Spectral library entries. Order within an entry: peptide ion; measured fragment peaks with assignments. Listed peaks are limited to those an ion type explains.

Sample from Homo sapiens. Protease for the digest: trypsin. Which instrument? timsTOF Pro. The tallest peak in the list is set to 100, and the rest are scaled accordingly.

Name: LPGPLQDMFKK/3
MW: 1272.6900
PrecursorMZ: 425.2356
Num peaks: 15
387.5454 23 y10+++
422.2742 35 y3
503.7677 31 y8++
532.2864 19 y9++
553.3174 28 y4
608.3029 39 int PGPLQD
668.3422 100 y5
721.3881 18 b7
778.3905 20 y6-H2O
779.3773 23 y6-NH3
796.4050 23 y6
909.4792 32 y7
1006.5526 15 y8
1046.5162 15 y9-NH3
1063.5591 31 y9
Est. probability: 0.99

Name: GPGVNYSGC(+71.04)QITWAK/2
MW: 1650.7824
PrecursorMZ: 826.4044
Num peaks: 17
404.2296 32 y3
408.1881 46 b5-NH3
425.2173 46 b5
505.2792 98 y4
571.2526 42 b6-NH3
588.2791 47 b6
618.3597 26 y5
657.2951 14 b7-H2O
658.2833 15 b7-NH3
675.3076 22 b7
817.3954 24 precursor-H2O++
920.4615 26 y7
977.4879 62 y8
1064.5221 100 y9
1147.5172 28 b11
1227.5817 53 y10
1341.6239 64 y11
Est. probability: 0.99